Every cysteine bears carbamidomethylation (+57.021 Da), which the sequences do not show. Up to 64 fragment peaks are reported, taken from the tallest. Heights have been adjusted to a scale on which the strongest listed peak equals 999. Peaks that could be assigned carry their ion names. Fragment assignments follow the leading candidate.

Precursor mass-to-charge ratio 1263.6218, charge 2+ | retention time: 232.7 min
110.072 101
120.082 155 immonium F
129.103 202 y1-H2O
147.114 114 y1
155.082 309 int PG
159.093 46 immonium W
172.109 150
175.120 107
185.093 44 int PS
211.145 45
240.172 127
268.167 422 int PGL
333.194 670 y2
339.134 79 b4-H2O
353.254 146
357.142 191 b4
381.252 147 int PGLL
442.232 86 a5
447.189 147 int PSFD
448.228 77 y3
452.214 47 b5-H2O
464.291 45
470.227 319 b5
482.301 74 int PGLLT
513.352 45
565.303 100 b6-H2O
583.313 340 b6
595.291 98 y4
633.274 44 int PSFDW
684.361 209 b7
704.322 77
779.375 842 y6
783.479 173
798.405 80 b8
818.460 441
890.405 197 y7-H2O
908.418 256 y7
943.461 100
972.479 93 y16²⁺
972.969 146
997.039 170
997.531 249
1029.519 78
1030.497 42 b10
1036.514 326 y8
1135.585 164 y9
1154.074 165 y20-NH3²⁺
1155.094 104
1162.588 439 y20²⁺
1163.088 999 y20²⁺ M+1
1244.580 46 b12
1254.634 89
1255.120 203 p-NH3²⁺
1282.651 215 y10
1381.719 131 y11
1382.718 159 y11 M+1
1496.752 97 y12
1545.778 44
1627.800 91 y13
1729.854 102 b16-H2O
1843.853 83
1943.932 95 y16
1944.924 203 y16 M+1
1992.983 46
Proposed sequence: SDPGLLTNTMDVFVKEPSFDWK
Probability correct: 99%
PTMs: none
Elemental formula: C115H172N26O36S
Precursor error: +5.6 ppm
Backbone bonds with an ion: 18 of 21

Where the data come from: The material is from Homo sapiens. Sample details: material: cell line; strain: IOSE397. Proteolysis was carried out with trypsin. Precursor fragmentation: HCD.